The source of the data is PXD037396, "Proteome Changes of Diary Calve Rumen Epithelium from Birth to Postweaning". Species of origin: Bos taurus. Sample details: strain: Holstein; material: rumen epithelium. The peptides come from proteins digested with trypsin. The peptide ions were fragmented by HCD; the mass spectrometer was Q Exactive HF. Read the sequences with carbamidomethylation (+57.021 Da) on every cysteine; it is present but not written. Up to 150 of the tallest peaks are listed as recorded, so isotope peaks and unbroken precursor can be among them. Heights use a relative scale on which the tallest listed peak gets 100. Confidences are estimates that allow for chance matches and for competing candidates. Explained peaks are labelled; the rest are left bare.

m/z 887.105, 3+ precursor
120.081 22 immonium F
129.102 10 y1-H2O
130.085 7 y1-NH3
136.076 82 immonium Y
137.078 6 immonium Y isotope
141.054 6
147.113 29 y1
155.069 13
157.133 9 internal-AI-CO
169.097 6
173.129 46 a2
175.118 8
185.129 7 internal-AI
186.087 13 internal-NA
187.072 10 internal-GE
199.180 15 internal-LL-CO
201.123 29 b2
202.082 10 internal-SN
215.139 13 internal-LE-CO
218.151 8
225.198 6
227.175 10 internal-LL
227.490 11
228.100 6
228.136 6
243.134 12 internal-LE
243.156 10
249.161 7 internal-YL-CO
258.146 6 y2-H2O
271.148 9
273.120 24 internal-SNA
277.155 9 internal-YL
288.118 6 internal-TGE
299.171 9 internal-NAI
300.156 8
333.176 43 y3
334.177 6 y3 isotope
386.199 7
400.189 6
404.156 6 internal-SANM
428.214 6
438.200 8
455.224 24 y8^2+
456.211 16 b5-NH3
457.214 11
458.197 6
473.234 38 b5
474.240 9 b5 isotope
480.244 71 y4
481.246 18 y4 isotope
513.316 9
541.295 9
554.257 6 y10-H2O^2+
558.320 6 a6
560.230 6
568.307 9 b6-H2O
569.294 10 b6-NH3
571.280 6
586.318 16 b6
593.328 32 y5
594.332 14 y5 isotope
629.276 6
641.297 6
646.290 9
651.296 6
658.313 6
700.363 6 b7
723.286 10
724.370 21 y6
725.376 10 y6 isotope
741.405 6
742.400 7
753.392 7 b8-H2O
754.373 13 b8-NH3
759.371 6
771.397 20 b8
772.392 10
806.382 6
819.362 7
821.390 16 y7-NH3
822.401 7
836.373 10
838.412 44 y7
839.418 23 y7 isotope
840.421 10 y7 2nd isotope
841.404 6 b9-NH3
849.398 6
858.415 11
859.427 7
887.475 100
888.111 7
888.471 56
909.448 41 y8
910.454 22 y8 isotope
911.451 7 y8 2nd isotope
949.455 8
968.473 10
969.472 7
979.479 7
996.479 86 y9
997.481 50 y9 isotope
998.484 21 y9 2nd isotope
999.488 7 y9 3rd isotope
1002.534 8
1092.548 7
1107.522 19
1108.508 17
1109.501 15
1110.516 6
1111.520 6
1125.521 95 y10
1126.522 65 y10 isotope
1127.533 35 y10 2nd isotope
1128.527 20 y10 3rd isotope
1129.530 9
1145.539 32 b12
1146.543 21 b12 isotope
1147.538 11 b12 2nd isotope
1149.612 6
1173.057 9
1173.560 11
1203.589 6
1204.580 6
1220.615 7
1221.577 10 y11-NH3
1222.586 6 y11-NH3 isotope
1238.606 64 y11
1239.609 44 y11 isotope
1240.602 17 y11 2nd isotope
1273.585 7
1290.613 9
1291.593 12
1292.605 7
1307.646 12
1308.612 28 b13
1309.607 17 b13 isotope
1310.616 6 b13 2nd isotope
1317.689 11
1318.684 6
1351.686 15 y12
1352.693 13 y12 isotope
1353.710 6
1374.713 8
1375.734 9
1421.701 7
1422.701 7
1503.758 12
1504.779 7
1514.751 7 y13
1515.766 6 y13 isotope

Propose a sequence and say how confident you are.
SLSNAINASTGEYLLESANMLFGEK
Chance of being right: 99%

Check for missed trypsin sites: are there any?
None present.